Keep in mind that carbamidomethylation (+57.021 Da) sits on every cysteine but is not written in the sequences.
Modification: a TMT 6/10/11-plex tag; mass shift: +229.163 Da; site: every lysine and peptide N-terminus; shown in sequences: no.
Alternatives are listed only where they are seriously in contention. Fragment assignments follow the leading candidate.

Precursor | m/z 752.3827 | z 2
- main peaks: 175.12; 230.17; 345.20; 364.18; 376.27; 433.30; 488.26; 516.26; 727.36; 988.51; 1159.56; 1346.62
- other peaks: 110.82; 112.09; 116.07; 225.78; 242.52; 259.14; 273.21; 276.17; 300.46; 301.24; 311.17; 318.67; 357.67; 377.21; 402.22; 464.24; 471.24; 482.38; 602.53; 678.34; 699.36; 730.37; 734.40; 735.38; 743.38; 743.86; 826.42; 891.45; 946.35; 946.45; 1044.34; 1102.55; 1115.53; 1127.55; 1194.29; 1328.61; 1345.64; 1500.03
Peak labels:
175.12	y1 +R
276.17	y2 +T
377.21	y3 +T
678.34	y6 +TAE
891.45	y8 +NV
988.51	y9 +P
1102.55	y10 +N
1159.56	y11 +G
345.20	b1 +D
402.22	b2 +G
516.26	b3 +N
727.36	b5 +PN
826.42	b6 +V
1127.55	b9 +TAE
259.14	y2-NH3
488.26	a3
699.36	a5
743.38	parent-H2O++
743.86	parent-NH3++
311.17	int(PNV)
112.09	immonium R-NH3
230.17	whole tag
Rank 1: DGNPNVTAETTR
Estimated probability: 0.99
Modifications: only the fixed ones; Molecular formula: C58[13C]4H103N18[15N]O24; Monoisotopic mass: 1502.7528 Da; Precursor error: -1.3 ppm

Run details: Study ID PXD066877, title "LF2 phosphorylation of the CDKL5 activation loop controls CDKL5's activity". The analysed material came from Chlamydomonas reinhardtii. Recorded for this sample: method: TMT 6-plex, Q Exactive Plus. The proteins had been digested by trypsin. Fragmentation used: HCD.